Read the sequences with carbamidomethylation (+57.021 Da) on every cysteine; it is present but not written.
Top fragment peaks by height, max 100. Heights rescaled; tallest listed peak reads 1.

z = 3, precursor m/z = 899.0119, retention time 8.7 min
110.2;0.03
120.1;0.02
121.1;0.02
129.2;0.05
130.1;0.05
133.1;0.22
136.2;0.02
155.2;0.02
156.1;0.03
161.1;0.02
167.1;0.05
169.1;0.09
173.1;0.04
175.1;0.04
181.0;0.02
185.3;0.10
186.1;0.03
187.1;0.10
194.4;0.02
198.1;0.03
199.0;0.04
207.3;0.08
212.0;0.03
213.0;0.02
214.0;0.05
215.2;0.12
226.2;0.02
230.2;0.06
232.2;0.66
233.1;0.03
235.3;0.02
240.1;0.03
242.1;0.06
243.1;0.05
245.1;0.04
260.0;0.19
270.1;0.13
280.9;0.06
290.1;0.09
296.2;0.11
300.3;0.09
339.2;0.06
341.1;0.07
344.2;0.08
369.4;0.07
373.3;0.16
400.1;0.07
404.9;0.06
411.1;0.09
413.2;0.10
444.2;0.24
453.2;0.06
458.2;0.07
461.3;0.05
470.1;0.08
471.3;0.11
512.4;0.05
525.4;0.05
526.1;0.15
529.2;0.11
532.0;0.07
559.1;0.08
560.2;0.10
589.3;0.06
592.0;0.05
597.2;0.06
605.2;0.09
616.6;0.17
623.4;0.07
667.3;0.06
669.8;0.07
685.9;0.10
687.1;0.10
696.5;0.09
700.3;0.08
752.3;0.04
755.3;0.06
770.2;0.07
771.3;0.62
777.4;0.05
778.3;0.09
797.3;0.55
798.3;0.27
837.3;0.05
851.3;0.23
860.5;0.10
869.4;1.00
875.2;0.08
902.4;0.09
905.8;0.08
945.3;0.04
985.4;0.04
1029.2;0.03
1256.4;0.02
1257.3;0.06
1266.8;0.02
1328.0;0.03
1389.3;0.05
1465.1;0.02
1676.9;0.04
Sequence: CVCEDGFAGPDCADLACPGNCHGR
Certainty: good, 90%
Formula: C105H159N35O39S5
Mass error: +0.0 ppm
Intensity explained: 35%
Cleavages seen: 9 of 23
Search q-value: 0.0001
Precursor neutral mass: 2694.014 Da
Annotated peaks: 175.1: y_1+ | 232.2: y_2+ | 185.3: y_3++ | 529.2: y_4+ | 700.3: y_6+ | 797.3: y_7+ | 1256.4: y_11+ | 260.0: b_2+ | 869.4: b_16++ | 214.0: y_2-H2O+ | 242.1: b_2-H2O+ | 133.1: a_1+ | 110.2: imm(H) | 120.1: imm(F) | 798.3: y_7+ isotope

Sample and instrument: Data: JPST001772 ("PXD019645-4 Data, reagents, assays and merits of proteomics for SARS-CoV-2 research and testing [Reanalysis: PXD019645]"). For digestion, trypsin was used. Note that the instrument was Orbitrap Fusion Lumos. The fragment scans are low resolution (about ±0.5 m/z).